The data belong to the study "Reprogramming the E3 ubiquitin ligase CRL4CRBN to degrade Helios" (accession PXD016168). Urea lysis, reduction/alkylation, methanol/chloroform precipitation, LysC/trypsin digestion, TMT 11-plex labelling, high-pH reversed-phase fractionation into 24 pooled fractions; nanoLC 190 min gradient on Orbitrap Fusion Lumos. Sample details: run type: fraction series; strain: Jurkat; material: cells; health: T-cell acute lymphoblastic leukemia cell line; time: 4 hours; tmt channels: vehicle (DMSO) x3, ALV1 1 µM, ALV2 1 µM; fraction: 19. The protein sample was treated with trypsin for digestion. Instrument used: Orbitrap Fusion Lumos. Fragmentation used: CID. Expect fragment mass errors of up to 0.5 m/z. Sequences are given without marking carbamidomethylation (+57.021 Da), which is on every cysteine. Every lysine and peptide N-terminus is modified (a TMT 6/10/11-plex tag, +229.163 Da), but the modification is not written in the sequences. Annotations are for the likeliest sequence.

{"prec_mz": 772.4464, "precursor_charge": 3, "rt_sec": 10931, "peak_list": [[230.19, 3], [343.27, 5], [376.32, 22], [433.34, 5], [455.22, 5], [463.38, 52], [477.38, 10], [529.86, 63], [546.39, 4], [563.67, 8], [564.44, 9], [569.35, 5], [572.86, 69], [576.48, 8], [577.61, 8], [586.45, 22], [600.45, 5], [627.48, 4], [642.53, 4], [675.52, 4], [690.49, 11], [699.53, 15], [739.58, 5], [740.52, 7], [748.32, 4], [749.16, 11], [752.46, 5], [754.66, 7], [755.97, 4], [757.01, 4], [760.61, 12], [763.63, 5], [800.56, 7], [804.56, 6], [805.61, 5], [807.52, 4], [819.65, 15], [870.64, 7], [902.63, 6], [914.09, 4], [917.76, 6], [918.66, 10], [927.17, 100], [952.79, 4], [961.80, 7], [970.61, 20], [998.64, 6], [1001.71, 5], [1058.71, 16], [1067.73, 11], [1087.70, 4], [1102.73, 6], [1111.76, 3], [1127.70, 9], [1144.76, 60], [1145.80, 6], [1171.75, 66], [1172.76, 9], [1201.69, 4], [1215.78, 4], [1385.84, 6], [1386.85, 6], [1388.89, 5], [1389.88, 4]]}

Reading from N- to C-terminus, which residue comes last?
Lysine, written K.

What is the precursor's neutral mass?
It comes to 2314.317 Da, via (m/z − 1.00728) × 3.

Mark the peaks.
{"376.32": "y(1) +K", "463.38": "y(2) +S", "576.48": "y(3) +L", "690.49": "y(4) +N", "819.65": "y(5) +E", "918.66": "y(6) +V", "1144.76": "y(8) +PE", "572.86": "y(8)^2+", "600.45": "b(4)", "699.53": "b(5) +V", "800.56": "b(6) +T", "1001.71": "b(8) +SN", "1058.71": "b(9) +G", "529.86": "b(9)^2+", "1171.75": "b(10) +L", "586.45": "b(10)^2+", "749.16": "b(13)^2+ +PEV", "927.17": "b(16)^2+ +ENL", "970.61": "b(17)^2+ +S", "1127.70": "y(8)-NH3", "577.61": "b(10)-H2O^2+", "804.56": "b(14)-H2O^2+", "1145.80": "y(8) isotope", "1172.76": "b(10) isotope"}

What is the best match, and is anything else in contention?
SLGLVTSNGLPEVENLSK
Certainty: 99%
Close rivals: nothing close

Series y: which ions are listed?
y1, y2, y3, y4, y5, y6 and y8.

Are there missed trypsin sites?
None present.

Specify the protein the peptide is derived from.
Retinoblastoma-associated protein (RB1, P06400), residues 302 to 319.